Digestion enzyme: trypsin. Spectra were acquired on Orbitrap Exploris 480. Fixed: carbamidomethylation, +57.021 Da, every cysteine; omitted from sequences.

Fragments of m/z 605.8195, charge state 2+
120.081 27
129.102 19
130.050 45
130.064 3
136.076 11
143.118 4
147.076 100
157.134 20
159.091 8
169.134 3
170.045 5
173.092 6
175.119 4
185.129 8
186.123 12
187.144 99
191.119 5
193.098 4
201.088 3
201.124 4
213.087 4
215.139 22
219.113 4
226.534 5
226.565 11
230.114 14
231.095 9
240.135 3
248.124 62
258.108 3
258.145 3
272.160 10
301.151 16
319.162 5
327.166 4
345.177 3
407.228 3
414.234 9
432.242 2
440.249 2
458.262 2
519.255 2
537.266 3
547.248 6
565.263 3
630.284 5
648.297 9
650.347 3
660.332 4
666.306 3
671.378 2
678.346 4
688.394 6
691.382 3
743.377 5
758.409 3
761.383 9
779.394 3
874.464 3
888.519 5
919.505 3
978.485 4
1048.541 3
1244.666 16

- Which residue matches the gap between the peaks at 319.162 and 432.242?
  Taking the difference yields 113.080, in agreement with leucine or isoleucine (L/I), residue mass 113.084.

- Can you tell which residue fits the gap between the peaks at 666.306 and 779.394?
  The interval measures 113.088 and matches leucine or isoleucine (L/I), residue mass 113.084.

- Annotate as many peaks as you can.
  [(147.076, "y1"), (187.144, "a2"), (248.124, "y2"), (130.050, "y1-17"), (215.139, "b2"), (157.134, "internal LA-28"), (301.151, "y3-18"), (230.114, "y2-18"), (136.076, "immonium Y"), (272.160, "b3"), (231.095, "y2-17"), (761.383, "b8-18"), (414.234, "y4-18"), (648.297, "b7-18"), (185.129, "internal LA"), (173.092, "internal AT"), (319.162, "y3"), (978.485, "y10-18"), (201.124, "internal SI"), (258.145, "internal GSI"), (779.394, "b8"), (240.135, "internal GSI-18"), (345.177, "internal SGSI"), (758.409, "y8-18"), (666.306, "b7"), (874.464, "b9-18"), (671.378, "y7-18"), (432.242, "y4")]

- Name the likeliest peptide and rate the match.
  TIGYSGSILATQ 0.99

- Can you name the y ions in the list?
  y1, y2, y3 and y4.

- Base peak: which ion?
  m/z 147.076 is y1: the last residue (Q), charge 1+.